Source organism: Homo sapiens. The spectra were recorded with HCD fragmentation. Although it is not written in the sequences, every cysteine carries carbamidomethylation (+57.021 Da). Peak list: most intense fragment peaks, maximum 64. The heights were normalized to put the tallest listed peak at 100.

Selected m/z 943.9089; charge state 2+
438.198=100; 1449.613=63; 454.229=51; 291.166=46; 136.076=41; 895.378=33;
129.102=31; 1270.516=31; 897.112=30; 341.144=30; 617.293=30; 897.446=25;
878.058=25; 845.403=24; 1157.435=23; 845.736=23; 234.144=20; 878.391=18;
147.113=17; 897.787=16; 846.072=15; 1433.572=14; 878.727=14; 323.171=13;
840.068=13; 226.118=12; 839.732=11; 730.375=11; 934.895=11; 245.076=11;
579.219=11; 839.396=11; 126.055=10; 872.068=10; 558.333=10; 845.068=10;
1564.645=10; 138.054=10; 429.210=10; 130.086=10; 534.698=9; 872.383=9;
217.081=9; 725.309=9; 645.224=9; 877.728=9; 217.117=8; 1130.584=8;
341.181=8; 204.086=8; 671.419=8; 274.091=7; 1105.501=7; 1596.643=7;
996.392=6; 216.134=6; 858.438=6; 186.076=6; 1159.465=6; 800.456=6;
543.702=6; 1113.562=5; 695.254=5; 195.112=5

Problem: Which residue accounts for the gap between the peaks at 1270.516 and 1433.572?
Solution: The gap is 163.056, which matches tyrosine (Y), residue mass 163.063.

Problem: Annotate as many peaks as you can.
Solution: 129.10: y1-H2O | 130.09: y1-NH3 | 136.08: imm. Y | 147.11: y1 | 195.11: b2 | 216.13: y2-H2O | 217.12: y2-NH3 | 226.12: internal PQ | 234.14: y2 | 291.17: y3 | 323.17: b3 | 341.14: internal PQD | 438.20: b4 | 454.23: y4 | 617.29: y5 | 725.31: y13(2+) | 730.38: y6 | 858.44: y8 | 895.38: y16(2+) | 934.90: parent-H2O(2+) | 1105.50: y10 | 1157.44: b11 | 1270.52: b12 | 1433.57: b13 | 1449.61: y13 | 1564.65: y14 | 1596.64: b14

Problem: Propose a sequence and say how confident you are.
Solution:
#1 PPQDPSCCSGALYYGSK | near certain, 99%

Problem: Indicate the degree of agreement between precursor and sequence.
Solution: Computed m/z 943.9060, giving +3.1 ppm error.

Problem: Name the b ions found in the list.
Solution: b2, b3, b4, b11, b12, b13 and b14.

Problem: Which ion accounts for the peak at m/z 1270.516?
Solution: Peak m/z 1270.516 -> b12: the first 12 residues (PPQDPSCCSGAL), charge 1+.